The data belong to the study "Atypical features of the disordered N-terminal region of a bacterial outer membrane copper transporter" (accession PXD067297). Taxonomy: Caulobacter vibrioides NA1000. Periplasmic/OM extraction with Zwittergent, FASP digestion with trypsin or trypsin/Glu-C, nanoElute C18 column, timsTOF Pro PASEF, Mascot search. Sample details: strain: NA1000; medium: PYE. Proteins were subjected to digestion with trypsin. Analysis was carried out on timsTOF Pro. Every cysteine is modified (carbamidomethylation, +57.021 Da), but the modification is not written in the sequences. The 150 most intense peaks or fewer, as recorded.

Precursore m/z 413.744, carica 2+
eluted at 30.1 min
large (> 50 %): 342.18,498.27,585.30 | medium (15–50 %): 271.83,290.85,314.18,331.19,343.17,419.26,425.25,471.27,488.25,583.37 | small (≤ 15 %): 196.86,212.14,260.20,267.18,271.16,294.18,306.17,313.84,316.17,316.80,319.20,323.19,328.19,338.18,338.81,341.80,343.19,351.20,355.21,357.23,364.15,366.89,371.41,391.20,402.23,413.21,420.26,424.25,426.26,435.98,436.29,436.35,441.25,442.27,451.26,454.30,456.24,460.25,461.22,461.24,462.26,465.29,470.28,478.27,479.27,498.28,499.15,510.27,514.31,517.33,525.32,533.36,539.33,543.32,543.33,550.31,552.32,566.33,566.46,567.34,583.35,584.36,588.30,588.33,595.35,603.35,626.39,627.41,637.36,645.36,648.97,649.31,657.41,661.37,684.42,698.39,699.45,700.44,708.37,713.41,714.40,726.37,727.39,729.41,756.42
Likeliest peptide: LKPPFPAG
Estimated confidence: confident, 98%
Modifications: none
Monoisotopic mass: 825.4749 Da
Intensity explained: 17%
Bond coverage: 5 of 7
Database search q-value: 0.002
From protein: NADH-quinone oxidoreductase subunit F (nuoF, A0A0H3C9B9)
Position in protein: 195-202
Protein's organism: Caulobacter vibrioides
Measured neutral mass: 825.473 Da
Termini: one end was not made by the enzyme
Residues whose order the peaks leave open: P6-G8
Fragment annotation: 585.30 -> y6; 488.25 -> y5; 419.26 -> b4-NH3; 583.37 -> b5; 566.33 -> b5-NH3; 436.29 -> b4; 391.20 -> y4; 713.41 -> y7